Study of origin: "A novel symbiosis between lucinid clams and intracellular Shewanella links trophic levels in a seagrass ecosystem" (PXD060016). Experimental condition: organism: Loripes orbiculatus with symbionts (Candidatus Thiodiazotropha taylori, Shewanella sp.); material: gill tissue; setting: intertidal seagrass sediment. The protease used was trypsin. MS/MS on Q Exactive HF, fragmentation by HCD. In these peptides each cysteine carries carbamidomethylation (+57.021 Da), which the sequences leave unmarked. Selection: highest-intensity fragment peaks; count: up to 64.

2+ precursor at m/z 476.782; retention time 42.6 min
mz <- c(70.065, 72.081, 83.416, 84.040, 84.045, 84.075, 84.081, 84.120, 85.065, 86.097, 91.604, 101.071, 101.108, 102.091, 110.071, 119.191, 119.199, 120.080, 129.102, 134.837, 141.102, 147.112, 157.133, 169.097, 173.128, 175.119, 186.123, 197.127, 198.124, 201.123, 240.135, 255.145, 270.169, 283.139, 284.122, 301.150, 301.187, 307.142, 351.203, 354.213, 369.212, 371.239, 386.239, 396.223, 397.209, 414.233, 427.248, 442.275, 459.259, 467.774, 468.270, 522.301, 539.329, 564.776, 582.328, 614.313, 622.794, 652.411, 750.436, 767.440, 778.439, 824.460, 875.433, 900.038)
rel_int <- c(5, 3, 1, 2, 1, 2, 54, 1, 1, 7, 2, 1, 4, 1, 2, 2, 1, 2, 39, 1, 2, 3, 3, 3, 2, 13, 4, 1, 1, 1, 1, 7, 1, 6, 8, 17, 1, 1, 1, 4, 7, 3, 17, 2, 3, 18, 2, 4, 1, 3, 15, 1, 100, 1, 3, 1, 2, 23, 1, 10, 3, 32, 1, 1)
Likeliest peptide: KGDIPAPVR
Match confidence: confident, 99%
Competing matches: none
PTMs: none
Calculated monoisotopic mass: 951.5502 Da
Matched intensity: 78%
Cleavages seen: 7 of 8
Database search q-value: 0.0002
Precursor neutral mass: 951.549 Da
Fragment annotation: y1 +R (175.119) | y3 +PV (371.239) | y4 +A (442.275) | y5 +P (539.329) | y5^2+ (270.169) | y6 +I (652.411) | y7 +D (767.440) | y8 +G (824.460) | b2 +KG (186.123) | b3 +D (301.150) | b4 +I (414.233) | b6 +PA (582.328) | b8 +PV (778.439) | y3-NH3 (354.213) | y5-NH3 (522.301) | b2-NH3 (169.097) | b3-H2O (283.139) | b3-NH3 (284.122) | b4-H2O (396.223) | b4-NH3 (397.209) | a1 (101.108) | a4 (386.239) | prec-H2O^2+ (467.774) | prec-NH3^2+ (468.270) | internal-PV (197.127) | immonium P (70.065) | immonium V (72.081) | immonium K-NH3 (84.081) | immonium L/I (86.097)